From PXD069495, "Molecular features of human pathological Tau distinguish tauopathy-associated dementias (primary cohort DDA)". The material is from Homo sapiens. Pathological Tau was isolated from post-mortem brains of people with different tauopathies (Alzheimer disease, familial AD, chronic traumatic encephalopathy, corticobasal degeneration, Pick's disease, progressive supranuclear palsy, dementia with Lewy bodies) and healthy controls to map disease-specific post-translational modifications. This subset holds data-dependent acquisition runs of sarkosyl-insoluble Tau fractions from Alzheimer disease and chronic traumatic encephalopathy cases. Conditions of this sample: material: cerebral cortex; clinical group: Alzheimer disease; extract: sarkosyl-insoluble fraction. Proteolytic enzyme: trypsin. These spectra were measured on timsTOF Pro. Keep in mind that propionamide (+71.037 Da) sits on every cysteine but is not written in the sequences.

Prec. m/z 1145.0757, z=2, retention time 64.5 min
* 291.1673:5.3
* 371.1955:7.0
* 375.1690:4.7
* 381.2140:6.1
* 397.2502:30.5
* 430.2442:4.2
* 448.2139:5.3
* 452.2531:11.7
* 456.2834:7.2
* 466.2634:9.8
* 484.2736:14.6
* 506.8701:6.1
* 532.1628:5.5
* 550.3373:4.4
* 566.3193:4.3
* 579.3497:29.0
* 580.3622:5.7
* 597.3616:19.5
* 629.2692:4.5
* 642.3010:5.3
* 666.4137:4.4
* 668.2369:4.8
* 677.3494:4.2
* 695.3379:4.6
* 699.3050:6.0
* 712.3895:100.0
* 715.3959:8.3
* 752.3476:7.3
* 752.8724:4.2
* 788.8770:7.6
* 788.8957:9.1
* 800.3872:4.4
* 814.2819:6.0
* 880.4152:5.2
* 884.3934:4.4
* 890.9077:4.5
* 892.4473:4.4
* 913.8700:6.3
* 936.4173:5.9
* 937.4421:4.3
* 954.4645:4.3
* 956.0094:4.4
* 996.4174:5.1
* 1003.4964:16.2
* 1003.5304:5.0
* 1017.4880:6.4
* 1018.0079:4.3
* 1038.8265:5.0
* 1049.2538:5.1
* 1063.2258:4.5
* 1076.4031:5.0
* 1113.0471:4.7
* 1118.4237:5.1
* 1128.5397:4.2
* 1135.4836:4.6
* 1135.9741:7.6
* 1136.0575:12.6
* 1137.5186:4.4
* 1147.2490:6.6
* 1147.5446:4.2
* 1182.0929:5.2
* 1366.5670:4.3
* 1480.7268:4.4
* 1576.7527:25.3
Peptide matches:
* SPVISIDPPSSTVQQGQDASFK at M+1 0.90
Modifications: none
Elemental formula: C99H158N26O36
Monoisotopic mass: 2287.1332 Da
Bonds covered: 9 of 21
Residues whose order the peaks leave open: S1-I4, P8-Q14, Q17-D18, S20-K22
Annotated peaks:
* 291.1673:5.3 [?]
* 371.1955:7.0 [?]
* 375.1690:4.7 [?]
* 381.2140:6.1 [y(3)+]
* 397.2502:30.5 [b(4)+]
* 430.2442:4.2 [?]
* 448.2139:5.3 [?]
* 452.2531:11.7 [y(4)+]
* 456.2834:7.2 [a(5)+]
* 466.2634:9.8 [b(5)-H2O+]
* 484.2736:14.6 [b(5)+]
* 506.8701:6.1 [?]
* 532.1628:5.5 [?]
* 550.3373:4.4 [?]
* 566.3193:4.3 [?]
* 579.3497:29.0 [b(6)-H2O+]
* 580.3622:5.7 [?]
* 597.3616:19.5 [b(6)+]
* 629.2692:4.5 [?]
* 642.3010:5.3 [?]
* 666.4137:4.4 [?]
* 668.2369:4.8 [?]
* 677.3494:4.2 [?]
* 695.3379:4.6 [y(6)+]
* 699.3050:6.0 [?]
* 712.3895:100.0 [b(7)+]
* 715.3959:8.3 [?]
* 752.3476:7.3 [y(7)+]
* 752.8724:4.2 [?]
* 788.8770:7.6 [y(15)++]
* 788.8957:9.1 [?]
* 800.3872:4.4 [?]
* 814.2819:6.0 [?]
* 880.4152:5.2 [y(8)+]
* 884.3934:4.4 [?]
* 890.9077:4.5 [?]
* 892.4473:4.4 [?]
* 913.8700:6.3 [?]
* 936.4173:5.9 [?]
* 937.4421:4.3 [y(18)-H2O++]
* 954.4645:4.3 [?]
* 956.0094:4.4 [?]
* 996.4174:5.1 [?]
* 1003.4964:16.2 [?]
* 1003.5304:5.0 [?]
* 1017.4880:6.4 [?]
* 1018.0079:4.3 [?]
* 1038.8265:5.0 [?]
* 1049.2538:5.1 [?]
* 1063.2258:4.5 [?]
* 1076.4031:5.0 [?]
* 1113.0471:4.7 [?]
* 1118.4237:5.1 [?]
* 1128.5397:4.2 [?]
* 1135.4836:4.6 [?]
* 1135.9741:7.6 [?]
* 1136.0575:12.6 [prec-NH3++]
* 1137.5186:4.4 [?]
* 1147.2490:6.6 [?]
* 1147.5446:4.2 [?]
* 1182.0929:5.2 [?]
* 1366.5670:4.3 [?]
* 1480.7268:4.4 [?]
* 1576.7527:25.3 [y(15)+]